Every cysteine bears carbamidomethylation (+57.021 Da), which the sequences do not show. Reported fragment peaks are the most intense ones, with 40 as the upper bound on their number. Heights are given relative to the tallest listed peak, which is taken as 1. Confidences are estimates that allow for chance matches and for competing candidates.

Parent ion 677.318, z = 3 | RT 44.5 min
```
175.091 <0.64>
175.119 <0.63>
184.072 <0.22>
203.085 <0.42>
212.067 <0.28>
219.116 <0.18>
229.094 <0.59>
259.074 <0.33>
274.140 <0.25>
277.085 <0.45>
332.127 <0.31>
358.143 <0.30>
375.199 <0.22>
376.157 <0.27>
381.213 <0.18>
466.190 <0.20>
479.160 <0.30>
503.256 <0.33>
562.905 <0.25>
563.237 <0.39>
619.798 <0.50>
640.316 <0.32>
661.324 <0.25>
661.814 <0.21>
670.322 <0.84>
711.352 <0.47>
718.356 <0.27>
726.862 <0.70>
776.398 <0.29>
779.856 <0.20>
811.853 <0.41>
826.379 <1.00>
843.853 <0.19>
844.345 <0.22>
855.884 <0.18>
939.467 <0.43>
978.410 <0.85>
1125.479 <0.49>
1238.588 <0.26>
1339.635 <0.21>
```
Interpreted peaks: y7 = 826.379, y12++ = 670.322, y13++ = 726.862, a2 = 175.091, y1 = 175.119, y11++ = 619.798, y6 = 711.352, int EM(+15.99) = 277.085, y8 = 939.467, b2 = 203.085, int EM(+15.99)-H2O = 259.074, y4 = 503.256, y5 = 640.316, b3 = 332.127, b4 = 479.160, y14++ = 776.398, y13-NH3++ = 718.356, y11 = 1238.588, y3 = 375.199, y12 = 1339.635, y12-NH3++ = 661.814
Peptide: AMEM(+15.99)VLTGNQIDAHQAER
Probability: 0.99
Modified residues: oxidation on M4
Elemental formula: C82H136N26O30S2
Calculated mass: 2028.9357 Da
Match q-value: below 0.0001
Protein: Probable enoyl-CoA hydratase, mitochondrial (Esi_0030_0175, D8LKM6)
Measured neutral mass: 2028.932 Da
Order taken from the database: A1-M2, G8-Q10, A16-E17

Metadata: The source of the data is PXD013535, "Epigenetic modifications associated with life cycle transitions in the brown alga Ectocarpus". Organism(s): Ectocarpus siliculosus. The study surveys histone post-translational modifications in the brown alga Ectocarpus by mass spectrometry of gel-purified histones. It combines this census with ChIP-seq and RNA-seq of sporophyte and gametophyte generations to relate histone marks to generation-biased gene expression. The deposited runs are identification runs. The sample: strain: Ec32; material: histones from isolated nuclei; extract: acid-extracted histones, SDS-PAGE gel band, protease digest. Digestion protease: trypsin. These are HCD spectra acquired on Q Exactive HF-X.